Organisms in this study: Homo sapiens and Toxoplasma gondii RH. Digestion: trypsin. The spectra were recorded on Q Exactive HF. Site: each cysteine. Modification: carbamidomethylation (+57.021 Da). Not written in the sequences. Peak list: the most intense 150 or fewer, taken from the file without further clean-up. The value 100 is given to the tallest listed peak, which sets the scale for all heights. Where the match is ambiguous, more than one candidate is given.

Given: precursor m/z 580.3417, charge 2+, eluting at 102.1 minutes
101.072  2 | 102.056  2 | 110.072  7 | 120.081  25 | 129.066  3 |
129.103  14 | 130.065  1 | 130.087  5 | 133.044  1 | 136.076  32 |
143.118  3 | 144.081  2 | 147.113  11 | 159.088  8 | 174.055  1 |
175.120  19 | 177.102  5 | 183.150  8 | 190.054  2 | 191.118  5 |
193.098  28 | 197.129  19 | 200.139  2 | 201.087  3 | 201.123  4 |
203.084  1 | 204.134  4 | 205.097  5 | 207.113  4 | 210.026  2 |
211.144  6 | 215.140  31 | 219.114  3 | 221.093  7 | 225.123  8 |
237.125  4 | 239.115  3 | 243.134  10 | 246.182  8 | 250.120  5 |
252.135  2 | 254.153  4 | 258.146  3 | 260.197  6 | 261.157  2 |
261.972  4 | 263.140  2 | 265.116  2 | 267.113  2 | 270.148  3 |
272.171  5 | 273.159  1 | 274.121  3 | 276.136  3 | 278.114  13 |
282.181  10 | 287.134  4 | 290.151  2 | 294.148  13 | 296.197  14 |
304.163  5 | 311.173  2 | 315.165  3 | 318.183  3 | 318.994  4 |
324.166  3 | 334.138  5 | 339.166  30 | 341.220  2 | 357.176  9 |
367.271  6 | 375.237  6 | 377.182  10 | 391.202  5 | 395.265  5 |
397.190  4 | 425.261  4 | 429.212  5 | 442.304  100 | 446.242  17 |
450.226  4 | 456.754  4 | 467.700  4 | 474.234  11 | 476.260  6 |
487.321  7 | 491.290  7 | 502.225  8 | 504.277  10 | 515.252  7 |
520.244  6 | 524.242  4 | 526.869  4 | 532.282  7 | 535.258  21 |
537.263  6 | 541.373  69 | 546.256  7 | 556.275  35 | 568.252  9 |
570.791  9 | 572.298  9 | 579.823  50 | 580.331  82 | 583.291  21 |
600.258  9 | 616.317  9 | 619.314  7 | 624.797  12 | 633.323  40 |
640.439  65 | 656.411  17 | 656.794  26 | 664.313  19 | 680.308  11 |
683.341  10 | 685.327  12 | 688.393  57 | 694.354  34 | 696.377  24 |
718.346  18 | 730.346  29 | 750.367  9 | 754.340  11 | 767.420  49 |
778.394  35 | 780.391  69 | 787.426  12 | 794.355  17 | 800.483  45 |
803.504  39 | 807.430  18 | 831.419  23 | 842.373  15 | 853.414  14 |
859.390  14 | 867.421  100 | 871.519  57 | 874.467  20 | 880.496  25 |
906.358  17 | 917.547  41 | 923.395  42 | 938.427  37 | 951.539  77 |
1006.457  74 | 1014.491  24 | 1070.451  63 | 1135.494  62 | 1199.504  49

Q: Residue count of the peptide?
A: 10 residues.

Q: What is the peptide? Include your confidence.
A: ELNYVVPVVK
Match probability: 0.99
Other candidates: none

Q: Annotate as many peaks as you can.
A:
442.304,y4
541.373,y5
640.439,y6
917.547,y8
803.504,y7
136.076,Y immonium
215.140,a2
339.166,b3-H2O
296.197,int VVP
129.103,y1-H2O
147.113,y1
377.182,int NYV
243.134,b2
357.176,b3
502.225,b4-H2O
225.123,b2-H2O
246.182,y2
619.314,b5
520.244,b4
395.265,int VVPV
130.087,y1-NH3
102.056,a1

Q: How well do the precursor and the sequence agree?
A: The computed m/z is 580.3397; the error is therefore +3.4 ppm.

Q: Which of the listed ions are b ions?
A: b2, b3, b4 and b5.